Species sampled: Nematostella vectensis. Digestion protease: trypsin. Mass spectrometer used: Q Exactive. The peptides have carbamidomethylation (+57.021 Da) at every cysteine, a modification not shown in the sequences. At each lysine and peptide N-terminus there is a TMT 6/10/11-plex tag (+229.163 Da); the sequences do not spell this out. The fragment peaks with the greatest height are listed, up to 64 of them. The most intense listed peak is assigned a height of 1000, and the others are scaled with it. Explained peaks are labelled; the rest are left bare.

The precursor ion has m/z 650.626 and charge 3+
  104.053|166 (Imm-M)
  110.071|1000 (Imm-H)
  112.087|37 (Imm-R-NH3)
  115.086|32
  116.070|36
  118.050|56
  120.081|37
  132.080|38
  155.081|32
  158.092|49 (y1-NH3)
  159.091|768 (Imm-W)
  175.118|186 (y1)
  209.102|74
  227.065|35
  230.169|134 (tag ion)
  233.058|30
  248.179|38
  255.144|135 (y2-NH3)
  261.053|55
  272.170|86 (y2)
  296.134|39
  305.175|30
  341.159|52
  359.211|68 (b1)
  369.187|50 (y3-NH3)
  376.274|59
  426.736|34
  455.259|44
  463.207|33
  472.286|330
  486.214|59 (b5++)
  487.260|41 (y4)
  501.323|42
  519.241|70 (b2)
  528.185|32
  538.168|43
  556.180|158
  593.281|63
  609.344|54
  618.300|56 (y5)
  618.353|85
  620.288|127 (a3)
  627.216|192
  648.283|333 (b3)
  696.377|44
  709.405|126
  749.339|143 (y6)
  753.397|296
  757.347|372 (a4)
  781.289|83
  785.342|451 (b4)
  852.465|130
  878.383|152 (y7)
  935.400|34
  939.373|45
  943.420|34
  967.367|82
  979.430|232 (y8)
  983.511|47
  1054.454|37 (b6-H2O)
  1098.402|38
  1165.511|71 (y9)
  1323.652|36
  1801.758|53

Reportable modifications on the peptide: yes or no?
No, nothing to report.

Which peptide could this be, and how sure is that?
ECEHWTEMMTNPR, 90%

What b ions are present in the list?
b1, b2, b3, b4 and b5.

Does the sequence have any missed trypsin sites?
Zero missed sites.

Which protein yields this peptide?
C2 domain-containing protein (NEMVEDRAFT_v1g85661, A7RKX9), residues 280 to 292.

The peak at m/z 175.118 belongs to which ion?
At m/z 175.118: y1, corresponding to the last residue (R), charge 1+.